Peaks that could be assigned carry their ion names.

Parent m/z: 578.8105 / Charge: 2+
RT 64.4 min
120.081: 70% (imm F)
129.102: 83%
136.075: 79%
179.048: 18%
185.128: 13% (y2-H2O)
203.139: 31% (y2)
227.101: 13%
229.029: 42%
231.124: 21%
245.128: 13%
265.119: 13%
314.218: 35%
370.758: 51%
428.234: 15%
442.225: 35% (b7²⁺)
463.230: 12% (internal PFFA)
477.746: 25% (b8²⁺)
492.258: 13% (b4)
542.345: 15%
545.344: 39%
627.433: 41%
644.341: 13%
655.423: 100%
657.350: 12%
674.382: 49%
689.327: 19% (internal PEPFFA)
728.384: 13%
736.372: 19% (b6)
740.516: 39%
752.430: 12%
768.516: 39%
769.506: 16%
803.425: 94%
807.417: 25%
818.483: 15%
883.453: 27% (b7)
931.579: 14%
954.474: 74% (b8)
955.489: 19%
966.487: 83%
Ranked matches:
- KHPEPFFALA (good, 90%)
Modifications: none
Molecular formula: C57H81N13O13
Calculated mass: 1155.6077 Da
Error: -1.1 ppm
Matched intensity: 25%
Backbone bonds with an ion: 4 of 9
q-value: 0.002
Species: Homo sapiens
Precursor neutral mass: 1155.606 Da
Order taken from the database: K1-E4, P5-F6, L9-A10
Likely also present: KRISGLIYEETRGVL, 3+, precursor 578.67. Ions: y5 545.344, b6 655.423, y6 674.382, y7 803.425, y8 966.487

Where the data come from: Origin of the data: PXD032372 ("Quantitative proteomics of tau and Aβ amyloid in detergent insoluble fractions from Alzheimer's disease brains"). The sample was sourced from Homo sapiens. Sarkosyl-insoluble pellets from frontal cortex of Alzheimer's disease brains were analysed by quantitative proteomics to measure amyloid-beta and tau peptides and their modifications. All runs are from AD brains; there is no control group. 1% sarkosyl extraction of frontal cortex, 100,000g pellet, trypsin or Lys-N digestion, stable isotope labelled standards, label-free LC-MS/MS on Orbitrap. Conditions of this sample: material: frontal cortex; clinical group: Alzheimer's disease. The protein sample was treated with Lys-N for digestion. Data were collected with HCD fragmentation on Orbitrap Eclipse.